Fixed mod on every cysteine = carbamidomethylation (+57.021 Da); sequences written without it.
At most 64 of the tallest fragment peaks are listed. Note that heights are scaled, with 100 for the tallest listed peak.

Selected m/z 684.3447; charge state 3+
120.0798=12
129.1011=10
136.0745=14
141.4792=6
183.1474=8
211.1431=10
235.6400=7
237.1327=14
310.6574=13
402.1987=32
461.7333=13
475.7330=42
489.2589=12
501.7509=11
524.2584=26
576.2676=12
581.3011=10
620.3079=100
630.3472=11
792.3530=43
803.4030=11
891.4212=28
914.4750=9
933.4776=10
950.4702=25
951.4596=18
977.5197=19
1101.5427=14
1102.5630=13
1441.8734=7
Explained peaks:
| m/z | ion |
|---|---|
| 620.3079 | y6 |
| 310.6574 | y6++ |
| 792.3530 | y8 +GD |
| 891.4212 | y9 +V |
| 1101.5427 | y11 +PL |
| 237.1327 | b2 +VH |
| 576.2676 | b5 +MAH |
| 803.4030 | b7 +IN |
| 402.1987 | b7++ |
| 950.4702 | b8 +F |
| 475.7330 | b8++ |
| 524.2584 | b9++ +P |
| 183.1474 | int(PL-CO) |
| 211.1431 | int(PL) |
| 120.0798 | immonium F |
| 136.0745 | immonium Y |
Sequence: VHMAHINFPLVGDPAYGGR
Reliability: fairly high
Mods: none
Molecular formula: C93H139N27O24S
Cleavages seen: 8 of 18
Observed mass: 2050.012 Da

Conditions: Digestion: trypsin. Measured on Orbitrap Exploris 480 (HCD).